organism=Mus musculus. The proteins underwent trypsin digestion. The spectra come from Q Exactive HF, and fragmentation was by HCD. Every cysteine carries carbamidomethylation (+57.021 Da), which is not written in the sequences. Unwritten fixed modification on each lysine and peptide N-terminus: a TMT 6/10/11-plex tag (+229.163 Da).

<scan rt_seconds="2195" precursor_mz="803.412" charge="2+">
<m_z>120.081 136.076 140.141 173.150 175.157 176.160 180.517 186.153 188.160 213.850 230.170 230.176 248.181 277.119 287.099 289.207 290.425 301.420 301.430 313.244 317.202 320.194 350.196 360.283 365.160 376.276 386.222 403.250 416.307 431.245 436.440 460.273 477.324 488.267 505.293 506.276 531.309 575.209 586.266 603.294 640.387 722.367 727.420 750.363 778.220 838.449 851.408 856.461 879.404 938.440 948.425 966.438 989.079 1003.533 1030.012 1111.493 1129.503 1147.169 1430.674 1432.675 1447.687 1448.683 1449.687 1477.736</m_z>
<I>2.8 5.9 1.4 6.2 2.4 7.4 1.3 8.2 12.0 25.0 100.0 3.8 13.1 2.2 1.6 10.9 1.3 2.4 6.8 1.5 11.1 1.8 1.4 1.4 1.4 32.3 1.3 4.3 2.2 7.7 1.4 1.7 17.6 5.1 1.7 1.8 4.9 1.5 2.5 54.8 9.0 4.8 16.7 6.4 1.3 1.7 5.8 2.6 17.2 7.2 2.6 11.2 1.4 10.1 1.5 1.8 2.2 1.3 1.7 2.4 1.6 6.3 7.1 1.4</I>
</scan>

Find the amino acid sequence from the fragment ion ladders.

Precursor: m/z 803.412; charge: 2+; neutral mass: 1604.809 Da.

y-ion series, C-terminus onward, starting at 19.018 (water plus a proton):
y1 376.276: +357.258 = K(+229.16)
y2 477.324: +101.048 = T
y3 640.387: +163.063 = Y
y4 727.420: +87.033 = S
y5 856.461: +129.041 = E
y6 1003.533: +147.072 = F
Between the last y ion and the whole peptide (MH+): 602.28 = residues not identified by this step

b series, read from the N-terminus, beginning at a proton (1.007):
b1 317.202: +316.195 = S with the terminal +229.16
b2 431.245: +114.043 = N
b3 488.267: +57.022 = G
b4 603.294: +115.027 = D
b5 750.363: +147.069 = F
b6 879.404: +129.041 = E
b7 966.438: +87.034 = S
b8 1129.503: +163.065 = Y
Going from the last b ion to the whole peptide (MH+ minus water): 458.30 = tentatively K(+229.16) + T, order unknown

Peptide matched to the spectrum: SNGDFESYTK, computed mass 1604.809 Da.

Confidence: near certain, 99%
What each peak is:
376.276  y1
477.324  y2
640.387  y3
727.420  y4
856.461  y5
1003.533  y6
317.202  b1
431.245  b2
488.267  b3
603.294  b4
750.363  b5
879.404  b6
966.438  b7
1129.503  b8
838.449  y5-H2O
586.266  b4-NH3
948.425  b7-H2O
1111.493  b8-H2O
289.207  a1
403.250  a2
460.273  a3
722.367  a5
851.408  a6
938.440  a7
277.119  int. FE
287.099  int. NGD
120.081  immonium F
136.076  immonium Y
230.170  tag ion